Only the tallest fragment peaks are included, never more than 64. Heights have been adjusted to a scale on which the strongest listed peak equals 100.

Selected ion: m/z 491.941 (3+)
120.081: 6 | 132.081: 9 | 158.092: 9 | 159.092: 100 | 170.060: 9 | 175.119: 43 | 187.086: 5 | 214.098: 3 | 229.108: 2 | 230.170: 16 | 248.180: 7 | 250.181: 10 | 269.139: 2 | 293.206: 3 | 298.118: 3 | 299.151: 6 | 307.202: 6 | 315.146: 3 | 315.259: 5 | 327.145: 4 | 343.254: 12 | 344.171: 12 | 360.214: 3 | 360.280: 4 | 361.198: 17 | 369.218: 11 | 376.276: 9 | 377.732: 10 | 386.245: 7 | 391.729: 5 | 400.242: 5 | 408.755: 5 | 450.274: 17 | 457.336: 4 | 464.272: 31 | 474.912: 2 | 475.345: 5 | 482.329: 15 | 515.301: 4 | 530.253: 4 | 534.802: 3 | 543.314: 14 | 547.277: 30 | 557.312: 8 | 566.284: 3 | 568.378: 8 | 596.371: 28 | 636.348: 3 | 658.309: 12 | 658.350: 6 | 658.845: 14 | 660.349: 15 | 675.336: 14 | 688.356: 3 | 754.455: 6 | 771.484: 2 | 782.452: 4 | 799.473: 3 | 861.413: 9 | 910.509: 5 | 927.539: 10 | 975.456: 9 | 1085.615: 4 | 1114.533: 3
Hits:
#1 [+229.1629]-LRNWQWWR (prob. 0.99)
Chemical formula: C68[13C]4H101N20[15N]O13; Matched intensity: 67%; Precursor neutral mass: 1472.801 Da
Peaks accounted for: 159.092 -> W immonium; 175.119 -> y1; 464.272 -> b5^2; 547.277 -> y3; 596.371 -> b3-NH3; 361.198 -> y2; 230.170 -> cleaved tag; 482.329 -> b2-NH3; 675.336 -> y4; 658.309 -> y4-NH3; 344.171 -> y2-NH3; 343.254 -> b1; 250.181 -> b2^2; 927.539 -> b5; 975.456 -> y6; 861.413 -> y5; 158.092 -> y1-NH3; 557.312 -> b6^2; 307.202 -> b3^2; 391.729 -> b4-NH3^2; 910.509 -> b5-NH3; 315.259 -> a1; 400.242 -> b4^2; 782.452 -> b4-NH3; 530.253 -> y3-NH3; 315.146 -> int WQ; 799.473 -> b4; 1114.533 -> y7-NH3; 566.284 -> y7^2; 771.484 -> a4

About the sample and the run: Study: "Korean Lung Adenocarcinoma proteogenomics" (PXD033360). Species of origin: Homo sapiens. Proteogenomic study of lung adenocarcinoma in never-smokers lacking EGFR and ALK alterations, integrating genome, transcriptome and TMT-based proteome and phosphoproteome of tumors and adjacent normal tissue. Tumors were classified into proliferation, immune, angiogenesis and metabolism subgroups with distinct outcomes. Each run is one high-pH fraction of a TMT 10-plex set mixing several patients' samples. Peptides were produced with trypsin as the protease. The measurements used Q Exactive as the mass spectrometer and HCD for fragmentation.